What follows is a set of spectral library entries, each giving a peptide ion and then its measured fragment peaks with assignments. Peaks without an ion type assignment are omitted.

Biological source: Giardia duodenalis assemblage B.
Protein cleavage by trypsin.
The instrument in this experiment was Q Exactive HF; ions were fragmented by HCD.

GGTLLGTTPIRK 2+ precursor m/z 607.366
84.081 <21> immonium K-NH3 / 86.097 <71> immonium L/I / 129.102 <39> y_1-H2O / 130.086 <11> y_1-NH3 / 147.113 <23> y_1
198.087 <13> b_3-H2O / 216.098 <42> b_3 / 301.187 <18> a_4 / 311.172 <32> b_4-H2O / 329.182 <30> b_4
424.255 <12> b_5-H2O / 443.278 <10> y_8++ / 499.820 <7> y_9++ / 513.350 <14> y_4 / 614.400 <11> y_5
715.446 <14> y_6 / 772.467 <100> y_7 / 885.553 <44> y_8
Reliability: very high

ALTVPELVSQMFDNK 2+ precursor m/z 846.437
129.103 <5> y_1-H2O / 147.113 <2> y_1 / 157.133 <17> a_2 / 173.129 <10> internal-TV-CO / 183.113 <3> internal-TV-H2O
185.128 <28> b_2 / 197.128 <3> internal-VP / 199.107 <5> internal-PE-CO / 201.124 <2> internal-TV / 215.140 <2> internal-LT
216.097 <2> internal-SQ / 227.103 <15> internal-PE / 244.129 <2> y_2-NH3 / 261.155 <10> y_2 / 268.165 <94> b_3-H2O
286.176 <54> b_3 / 326.172 <2> internal-VPE / 340.186 <15> internal-PEL / 347.138 <2> internal-SQM / 357.252 <5> a_4
367.233 <30> b_4-H2O / 376.182 <4> y_3 / 385.244 <3> b_4 / 411.260 <4> internal-LTVP / 439.254 <11> internal-VPEL
523.250 <7> y_4 / 526.289 <2> internal-PELVS / 654.314 <26> y_11++ / 782.347 <4> y_6 / 869.382 <29> y_7
968.449 <13> y_8 / 1064.503 <2> y_9-NH3 / 1081.528 <13> y_9 / 1210.571 <5> y_10 / 1290.610 <8> y_11-NH3
1307.628 <100> y_11 / 1406.686 <4> y_12 / 1507.738 <2> y_13
Reliability: very high

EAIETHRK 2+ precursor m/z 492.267
84.081 <67> immonium K-NH3 / 86.097 <100> immonium L/I / 102.055 <21> a_1 / 110.072 <46> immonium H / 129.103 <41> y_1-H2O
147.113 <29> y_1 / 173.092 <45> a_2 / 201.088 <42> b_2 / 303.212 <30> y_2 / 483.256 <34> prec-H2O++
541.322 <38> y_4 / 670.351 <58> y_5
Reliability: very high

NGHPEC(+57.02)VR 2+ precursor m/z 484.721
70.066 <9> immonium P / 72.081 <2> immonium V / 84.045 <9> immonium E-H2O / 102.055 <3> immonium E / 110.072 <91> immonium H
112.087 <3> immonium R-NH3 / 133.043 <2> immonium C(cam) / 158.093 <2> y_1-NH3 / 167.093 <3> internal-GH-CO / 172.072 <2> b_2
175.119 <16> y_1 / 195.088 <7> internal-GH / 281.136 <4> a_3 / 291.120 <21> b_3-H2O / 292.101 <9> b_3-NH3
309.130 <25> b_3 / 390.183 <2> y_6-H2O++ / 399.188 <7> y_6++ / 434.217 <5> y_3 / 476.209 <3> prec-NH3++
563.261 <3> y_4 / 643.281 <2> y_5-NH3 / 660.313 <100> y_5
Reliability: very high